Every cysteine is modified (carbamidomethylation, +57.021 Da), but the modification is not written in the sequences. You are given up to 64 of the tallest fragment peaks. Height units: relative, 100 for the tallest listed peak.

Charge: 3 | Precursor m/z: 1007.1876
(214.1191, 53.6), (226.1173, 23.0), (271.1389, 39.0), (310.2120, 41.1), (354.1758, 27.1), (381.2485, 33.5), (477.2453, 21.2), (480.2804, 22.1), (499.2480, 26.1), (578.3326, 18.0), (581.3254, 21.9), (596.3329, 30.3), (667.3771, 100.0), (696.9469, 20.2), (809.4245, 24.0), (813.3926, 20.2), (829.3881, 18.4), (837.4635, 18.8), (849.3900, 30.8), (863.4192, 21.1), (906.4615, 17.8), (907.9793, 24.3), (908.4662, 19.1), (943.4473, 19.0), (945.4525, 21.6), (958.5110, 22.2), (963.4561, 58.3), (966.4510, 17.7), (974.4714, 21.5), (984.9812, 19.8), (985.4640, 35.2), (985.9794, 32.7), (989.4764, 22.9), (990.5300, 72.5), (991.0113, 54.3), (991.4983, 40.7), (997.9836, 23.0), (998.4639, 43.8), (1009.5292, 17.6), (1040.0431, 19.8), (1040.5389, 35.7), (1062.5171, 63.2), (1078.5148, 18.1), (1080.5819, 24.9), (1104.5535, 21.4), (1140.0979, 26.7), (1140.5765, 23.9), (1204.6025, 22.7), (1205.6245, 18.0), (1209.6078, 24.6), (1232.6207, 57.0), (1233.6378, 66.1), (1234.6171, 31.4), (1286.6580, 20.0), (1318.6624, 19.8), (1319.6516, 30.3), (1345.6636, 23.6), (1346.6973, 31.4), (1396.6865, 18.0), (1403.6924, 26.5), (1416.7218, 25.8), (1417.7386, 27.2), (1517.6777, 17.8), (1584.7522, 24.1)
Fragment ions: 480.2804 = y4+ | 581.3254 = y5+ | 809.4245 = y7+ | 1080.5819 = y10+ | 1209.6078 = y11+ | 1584.7522 = y14+ | 906.4615 = y16++ | 990.5300 = y18++ | 1040.0431 = y19++ | 1104.5535 = y20++ | 1140.0979 = y21++ | 1204.6025 = y22++ | 1318.6624 = y24++ | 1403.6924 = y26++ | 214.1191 = b2+ | 271.1389 = b3+ | 499.2480 = b5+ | 1040.5389 = b10+ | 958.5110 = y18-CH4SO++ | 1286.6580 = y24-CH4SO++ | 1417.7386 = b14-H2O+
Peptide candidates:
* NVGLDIEAEVPAVKDM(+15.99)LEASILDTYLGK: 99%
PTMs: oxidation on M16 | Formula: C133H219N31O46S | Matched intensity: 31% | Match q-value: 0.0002 | Observed mass: 3018.541 Da | Stretches of unproven order: N1-V2, P11-A12, V13-K14, D15-L17, A19-I21, L22-D23, Y25-K28

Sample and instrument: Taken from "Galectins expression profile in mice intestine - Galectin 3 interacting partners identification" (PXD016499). The origin of the sample is Mus musculus. Conditions of this sample: strain: C57BL/6; material: jejunum enterocytes. Proteins were cut into peptides with trypsin. The peptide ions were fragmented by HCD.